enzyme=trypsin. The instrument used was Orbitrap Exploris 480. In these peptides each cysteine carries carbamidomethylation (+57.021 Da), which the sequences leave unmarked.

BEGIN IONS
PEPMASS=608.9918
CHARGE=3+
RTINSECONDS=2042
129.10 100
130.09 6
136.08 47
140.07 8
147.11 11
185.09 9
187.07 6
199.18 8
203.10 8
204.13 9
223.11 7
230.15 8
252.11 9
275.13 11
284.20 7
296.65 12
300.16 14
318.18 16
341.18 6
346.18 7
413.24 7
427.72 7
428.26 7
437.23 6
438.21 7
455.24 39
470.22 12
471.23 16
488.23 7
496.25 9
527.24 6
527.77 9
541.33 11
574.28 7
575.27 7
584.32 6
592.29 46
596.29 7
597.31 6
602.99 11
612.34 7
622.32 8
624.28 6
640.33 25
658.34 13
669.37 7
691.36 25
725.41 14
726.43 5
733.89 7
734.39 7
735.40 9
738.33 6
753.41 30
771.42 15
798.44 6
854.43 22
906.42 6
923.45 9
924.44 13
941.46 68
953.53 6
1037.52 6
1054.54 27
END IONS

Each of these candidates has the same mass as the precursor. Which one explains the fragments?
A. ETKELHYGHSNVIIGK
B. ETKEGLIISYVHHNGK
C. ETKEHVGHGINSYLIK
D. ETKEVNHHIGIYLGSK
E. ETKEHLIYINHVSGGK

B.

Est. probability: 0.99
Annotation:
129.10 → y1-H2O
130.09 → y1-NH3
136.08 → immonium Y
147.11 → y1
187.07 → internal EG
203.10 → a2
204.13 → y2
230.15 → internal TK
252.11 → internal HN
275.13 → internal HH
284.20 → internal GLI
296.65 → y5++
300.16 → internal EGL
318.18 → y3
341.18 → b3-H2O
346.18 → y6++
413.24 → internal EGLI
427.72 → y7++
437.23 → y4-H2O
438.21 → y4-NH3
455.24 → y4
470.22 → b4-H2O
471.23 → y8++
488.23 → b4
527.24 → b5-H2O
527.77 → y9++
575.27 → y5-NH3
584.32 → y10++
592.29 → y5
602.99 → precursor-H2O+++
640.33 → b6-H2O
658.34 → b6
669.37 → y12++
691.36 → y6
733.89 → y13++
734.39 → y13++ 13C
753.41 → b7-H2O
771.42 → b7
854.43 → y7
923.45 → y8-H2O
924.44 → y8-NH3
941.46 → y8
953.53 → b9-H2O
1037.52 → y9-NH3
1054.54 → y9